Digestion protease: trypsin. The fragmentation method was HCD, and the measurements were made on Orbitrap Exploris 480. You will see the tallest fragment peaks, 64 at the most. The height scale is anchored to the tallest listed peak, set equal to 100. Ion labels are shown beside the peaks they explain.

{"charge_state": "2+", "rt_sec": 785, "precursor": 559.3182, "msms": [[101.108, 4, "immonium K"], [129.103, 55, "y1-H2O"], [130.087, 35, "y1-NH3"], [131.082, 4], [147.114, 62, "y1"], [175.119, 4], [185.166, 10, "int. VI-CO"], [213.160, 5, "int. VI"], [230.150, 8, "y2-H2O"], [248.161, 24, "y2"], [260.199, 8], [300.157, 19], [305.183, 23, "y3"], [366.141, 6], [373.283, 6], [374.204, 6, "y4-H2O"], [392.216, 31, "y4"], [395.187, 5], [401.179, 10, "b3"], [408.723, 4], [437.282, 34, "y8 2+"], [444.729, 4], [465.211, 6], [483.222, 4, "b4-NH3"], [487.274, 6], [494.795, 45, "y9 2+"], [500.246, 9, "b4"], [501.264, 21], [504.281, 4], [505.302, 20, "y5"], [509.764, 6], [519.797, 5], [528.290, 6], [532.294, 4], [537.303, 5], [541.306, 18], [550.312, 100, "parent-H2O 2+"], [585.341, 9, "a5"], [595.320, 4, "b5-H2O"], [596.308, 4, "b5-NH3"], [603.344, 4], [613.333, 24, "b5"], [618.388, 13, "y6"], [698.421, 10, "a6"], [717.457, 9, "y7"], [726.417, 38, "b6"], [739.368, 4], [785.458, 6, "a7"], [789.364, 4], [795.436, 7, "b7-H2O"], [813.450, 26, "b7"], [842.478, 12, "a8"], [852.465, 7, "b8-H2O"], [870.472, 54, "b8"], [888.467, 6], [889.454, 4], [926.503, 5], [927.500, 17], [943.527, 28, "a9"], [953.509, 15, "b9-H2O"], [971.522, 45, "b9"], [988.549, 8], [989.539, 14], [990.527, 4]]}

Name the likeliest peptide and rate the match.
EDRVILSGTK, near certain

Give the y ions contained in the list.
y1, y2, y3, y4, y5, y6, y7, y8 and y9.

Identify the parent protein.
sulfate adenylyltransferase (sat, A0A4P6HMC6, Solidesulfovibrio carbinolicus), residues 372 to 381.

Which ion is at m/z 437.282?
The annotation at m/z 437.282 is y8 2+, which stands for the last 8 residues (RVILSGTK), charge 2+.